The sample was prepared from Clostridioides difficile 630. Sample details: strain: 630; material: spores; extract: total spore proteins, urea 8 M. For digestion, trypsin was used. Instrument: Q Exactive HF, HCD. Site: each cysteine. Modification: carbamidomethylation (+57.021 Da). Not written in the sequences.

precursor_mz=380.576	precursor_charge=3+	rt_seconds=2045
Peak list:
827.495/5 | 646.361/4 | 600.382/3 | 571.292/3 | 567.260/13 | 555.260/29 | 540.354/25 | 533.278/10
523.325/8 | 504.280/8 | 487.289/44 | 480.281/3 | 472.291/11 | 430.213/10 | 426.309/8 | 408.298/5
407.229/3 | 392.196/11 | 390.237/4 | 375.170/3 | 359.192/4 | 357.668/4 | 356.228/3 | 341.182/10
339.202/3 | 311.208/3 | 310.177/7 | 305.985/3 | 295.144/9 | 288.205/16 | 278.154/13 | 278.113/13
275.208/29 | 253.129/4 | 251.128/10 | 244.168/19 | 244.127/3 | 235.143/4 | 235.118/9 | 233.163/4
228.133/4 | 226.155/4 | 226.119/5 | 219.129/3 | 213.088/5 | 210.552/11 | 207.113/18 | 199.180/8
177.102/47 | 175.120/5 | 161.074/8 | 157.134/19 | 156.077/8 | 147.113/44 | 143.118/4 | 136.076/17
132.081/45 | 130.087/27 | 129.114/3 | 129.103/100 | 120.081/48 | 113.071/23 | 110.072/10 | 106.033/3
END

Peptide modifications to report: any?
No, nothing to report.

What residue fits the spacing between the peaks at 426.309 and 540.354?
The separation is 114.045, consistent with asparagine (N) at residue mass 114.043.

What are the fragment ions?
y1 +K: 147.113
y2 +K: 275.208
y3 +D: 390.237
y4 +P: 487.289
y7 +LNI: 827.495
b4: 426.309
b5 +N: 540.354
y1-H2O: 129.103
y1-NH3: 130.087
y4-H2O²⁺: 235.143
b4-H2O: 408.298
b5-NH3: 523.325
a2: 157.134
PDK internal: 341.182
KLN internal: 356.228

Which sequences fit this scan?
1) ALKLNIPDKK (99%)

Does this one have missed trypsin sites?
Uncut after K3 and K9; total 2.

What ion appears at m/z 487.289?
What appears at m/z 487.289 is y4, namely the last 4 residues (PDKK), charge 1+.